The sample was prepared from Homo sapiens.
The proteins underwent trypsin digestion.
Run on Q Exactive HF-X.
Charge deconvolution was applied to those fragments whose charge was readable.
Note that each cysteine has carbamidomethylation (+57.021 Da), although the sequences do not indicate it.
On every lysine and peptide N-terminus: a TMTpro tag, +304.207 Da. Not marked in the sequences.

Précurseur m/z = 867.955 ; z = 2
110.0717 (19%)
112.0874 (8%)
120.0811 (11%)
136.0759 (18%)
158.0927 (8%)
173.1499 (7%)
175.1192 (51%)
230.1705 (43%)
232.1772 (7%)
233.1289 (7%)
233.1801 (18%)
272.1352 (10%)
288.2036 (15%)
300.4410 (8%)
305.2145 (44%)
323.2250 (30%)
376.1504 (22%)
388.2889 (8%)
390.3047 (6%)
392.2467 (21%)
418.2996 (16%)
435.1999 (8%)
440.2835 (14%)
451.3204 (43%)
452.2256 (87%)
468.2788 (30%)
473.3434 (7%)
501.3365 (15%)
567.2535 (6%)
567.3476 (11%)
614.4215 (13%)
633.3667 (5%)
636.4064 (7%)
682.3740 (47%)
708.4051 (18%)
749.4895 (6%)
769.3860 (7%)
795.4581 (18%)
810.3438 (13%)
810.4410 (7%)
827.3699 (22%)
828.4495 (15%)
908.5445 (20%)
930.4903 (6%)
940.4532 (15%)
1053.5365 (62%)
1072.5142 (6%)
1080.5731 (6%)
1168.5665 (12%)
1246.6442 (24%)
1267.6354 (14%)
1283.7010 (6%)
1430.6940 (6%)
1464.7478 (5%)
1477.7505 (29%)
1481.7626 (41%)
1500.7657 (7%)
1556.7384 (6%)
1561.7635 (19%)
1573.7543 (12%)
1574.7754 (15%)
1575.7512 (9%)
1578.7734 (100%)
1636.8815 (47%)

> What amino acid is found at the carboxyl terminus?
Residue: arginine (R).

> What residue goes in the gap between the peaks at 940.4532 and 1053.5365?
The step is 113.0833; leucine or isoleucine (L/I) has residue mass 113.0841 and matches it.

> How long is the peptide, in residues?
The peptide has 11 residues.

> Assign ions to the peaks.
y1 +R = 175.12; y3 +YN = 452.23; y4 +D = 567.25; y6 +PY = 827.37; y7 +L = 940.45; y8 +I = 1053.54; y9 +D = 1168.57; y10 +V = 1267.64; b1 +Y = 468.28; b2 +V = 567.35; b3 +D = 682.37; b4 +I = 795.46; b5 +L = 908.54; y1-NH3 = 158.09; y2-NH3 = 272.14; y3-NH3 = 435.20; y6-NH3 = 810.34; a1 = 440.28; internal PYD = 376.15; imm. R-NH3 = 112.09; imm. Y = 136.08; whole tag = 305.21

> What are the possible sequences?
YVDILPYDYNR
Conf.: firm